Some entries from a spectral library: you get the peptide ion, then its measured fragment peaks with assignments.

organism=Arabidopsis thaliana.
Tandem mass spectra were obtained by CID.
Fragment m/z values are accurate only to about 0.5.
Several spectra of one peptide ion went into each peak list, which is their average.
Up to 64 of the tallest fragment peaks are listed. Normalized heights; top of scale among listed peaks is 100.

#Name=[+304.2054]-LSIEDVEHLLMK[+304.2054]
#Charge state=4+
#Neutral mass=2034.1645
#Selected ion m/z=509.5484
MZ;Height (%);annotation
201.28;4;
203.24;2;
219.36;3;
227.22;2;
287.25;2;
291.75;28;y2²⁺
305.32;3;
365.07;2;
378.15;2;
397.41;2;
409.91;2;
418.51;10;b1
430.47;2;
447.57;2;
450.57;8;
451.37;40;y1
452.39;2;y1 13C
467.13;6;
473.47;6;
475.43;3;
476.10;3;
479.67;3;
481.73;4;
485.28;38;
486.22;6;
487.32;10;b2-H2O
491.33;2;
495.03;3;
496.16;3;
518.97;6;
528.89;8;
529.81;2;
537.93;11;y6²⁺
538.65;2;
539.97;4;
554.52;2;
577.77;3;
580.39;4;
581.78;8;
582.39;42;y2
583.41;2;y2 13C
605.62;8;
606.38;5;
614.29;11;b8²⁺
618.47;3;b3
644.97;21;y8²⁺
646.08;4;
657.21;2;
662.09;2;
669.26;2;
670.88;97;b9²⁺
671.57;14;
700.63;5;
709.47;33;y9²⁺
727.30;100;b10²⁺
728.12;39;
728.82;2;
747.56;2;
765.94;2;
793.01;9;b11²⁺
794.04;3;
801.23;12;
802.02;3;
862.35;2;
Confidence in the match: 0.99